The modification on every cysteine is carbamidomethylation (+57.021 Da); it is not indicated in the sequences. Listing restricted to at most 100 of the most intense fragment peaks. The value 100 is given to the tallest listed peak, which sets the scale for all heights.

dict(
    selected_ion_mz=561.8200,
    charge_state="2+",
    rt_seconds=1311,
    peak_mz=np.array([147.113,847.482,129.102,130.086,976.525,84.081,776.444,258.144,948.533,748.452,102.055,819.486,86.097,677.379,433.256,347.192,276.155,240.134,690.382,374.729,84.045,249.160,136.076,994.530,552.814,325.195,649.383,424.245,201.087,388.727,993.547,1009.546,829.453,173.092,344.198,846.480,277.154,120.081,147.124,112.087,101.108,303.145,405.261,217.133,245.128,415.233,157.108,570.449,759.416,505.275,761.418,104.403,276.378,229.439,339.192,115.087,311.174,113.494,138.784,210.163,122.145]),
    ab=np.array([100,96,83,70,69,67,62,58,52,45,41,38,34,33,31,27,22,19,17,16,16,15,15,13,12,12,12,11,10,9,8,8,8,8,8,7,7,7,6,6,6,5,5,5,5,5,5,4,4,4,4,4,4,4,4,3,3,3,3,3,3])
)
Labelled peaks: {"147.11": "y1+ +K", "276.16": "y2+ +E", "347.19": "y3+ +A", "690.38": "y6+ +PFV", "846.48": "y7+ +R", "1009.55": "y8+ +Y", "505.28": "y8++", "277.15": "b2+ +LY", "433.26": "b3+ +R", "677.38": "b5+ +PF", "339.19": "b5++", "776.44": "b6+ +V", "388.73": "b6++", "847.48": "b7+ +A", "424.25": "b7++", "976.53": "b8+ +E", "129.10": "y1-H2O+", "130.09": "y1-NH3+", "258.14": "y2-H2O+", "829.45": "y7-NH3+", "759.42": "b6-NH3+", "249.16": "a2+", "405.26": "a3+", "649.38": "a5+", "748.45": "a6+", "819.49": "a7+", "948.53": "a8+", "552.81": "prec-H2O++", "173.09": "internal AE-CO", "201.09": "internal AE", "217.13": "internal PF-CO", "245.13": "internal PF", "344.20": "internal PFV", "415.23": "internal PFVA", "84.05": "imm. E-H2O", "84.08": "imm. K-NH3", "86.10": "imm. L/I", "101.11": "imm. K", "102.06": "imm. E", "112.09": "imm. R-NH3", "120.08": "imm. F", "136.08": "imm. Y"}
Matches:
1. LYRPFVAEK: 99%
Theoretical neutral mass: 1121.6233 Da | Mass error: +1.9 ppm | Bond coverage: 7 of 8 | Measured neutral mass: 1121.625 Da | Stretches of unproven order: P4-F5

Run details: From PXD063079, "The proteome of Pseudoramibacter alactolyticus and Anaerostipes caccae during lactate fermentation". The study covers Anaerostipes caccae and Pseudoramibacter alactolyticus. Recorded for this sample: material: cells; time: mid-exponential phase. The enzyme used for digestion was trypsin. Fragmentation was carried out by HCD, with Q Exactive as the instrument.